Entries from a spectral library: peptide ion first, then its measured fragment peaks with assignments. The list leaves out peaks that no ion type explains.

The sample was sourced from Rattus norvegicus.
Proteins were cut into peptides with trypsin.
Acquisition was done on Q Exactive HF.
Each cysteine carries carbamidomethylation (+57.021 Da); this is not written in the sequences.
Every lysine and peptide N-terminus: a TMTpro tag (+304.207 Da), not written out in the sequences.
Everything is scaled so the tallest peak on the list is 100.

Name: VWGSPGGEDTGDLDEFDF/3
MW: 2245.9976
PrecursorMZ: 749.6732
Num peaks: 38
120.081 98 imm F
155.081 5 internal PG
159.092 4 imm W
166.086 34 y1
201.123 5 internal DL-CO
212.103 6 internal PGG
217.082 10 internal DT
229.118 7 internal DL
245.077 15 internal ED
263.103 18 y2-H2O
274.103 6 internal DTG
281.113 23 y2
305.214 8 tag ion
341.146 12 internal PGGE
358.158 3 internal LDE
376.288 11 a1
389.130 5 internal DTGD
401.167 3 internal GDLD
404.283 48 b1
456.172 19 internal PGGED
539.209 4 y4-H2O
557.221 4 y4
590.362 21 b2
647.384 36 b3
706.421 23 a4
716.405 22 b4-H2O
734.416 100 b4
888.490 9 b6
939.369 4 y8-H2O
945.511 8 b7
957.380 14 y8
1056.543 3 b8-H2O
1074.554 14 b8
1171.570 6 b9-H2O
1189.581 9 b9
1290.629 5 b10
1444.666 5 b12-H2O
1462.678 7 b12
Estimated confidence: 0.99

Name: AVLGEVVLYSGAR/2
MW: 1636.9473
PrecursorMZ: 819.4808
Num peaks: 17
136.076 4 imm Y
175.119 7 y1
305.214 10 tag ion
348.257 6 a1
376.251 10 b1
475.320 5 b2
588.404 3 b3
645.426 2 b4
774.469 4 b5
810.477 2 p-H2O++
864.495 4 y8
873.537 4 b6
972.605 3 b7
1050.559 7 y10
1163.642 7 y11
1262.711 12 y12
1637.952 100 p
Estimated confidence: 0.99

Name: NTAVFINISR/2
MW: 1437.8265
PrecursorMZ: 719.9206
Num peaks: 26
112.087 2 imm R-NH3
120.081 8 imm F
158.092 2 y1-NH3
175.119 11 y1
245.124 3 y2-NH3
262.151 2 y2
305.214 3 tag ion
375.203 3 internal FIN
375.234 2 y3
419.260 4 b1
472.251 3 y4-NH3
489.278 3 y4
520.305 3 b2
591.342 8 b3
602.362 2 y5
662.415 2 a4
690.411 19 b4
710.914 3 p-H2O++
749.430 6 y6
837.479 16 b5
848.498 4 y7
919.535 7 y8
950.563 5 b6
1020.583 9 y9
1064.605 6 b7
1438.833 100 p
Estimated confidence: 0.99

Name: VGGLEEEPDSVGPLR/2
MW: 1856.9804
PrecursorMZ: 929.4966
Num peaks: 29
175.119 4 y1
305.214 4 tag ion
368.229 2 y3-NH3
376.288 5 a1
404.283 10 b1
425.250 4 y4-NH3
442.277 2 y4
461.304 2 b2
518.326 2 b3
541.345 1 y5
603.415 1 a4
628.377 29 y6
631.410 3 b4
760.452 4 b5
823.430 1 y8-NH3
840.457 16 y8
889.494 5 b6
969.500 5 y9
990.543 1 a7
1018.537 9 b7
1098.542 5 y10
1227.585 4 y11
1230.617 6 b9
1317.648 2 b10
1340.670 2 y12
1397.694 4 y13
1416.718 1 b11
1454.712 17 y14
1857.985 100 p
Estimated confidence: 0.99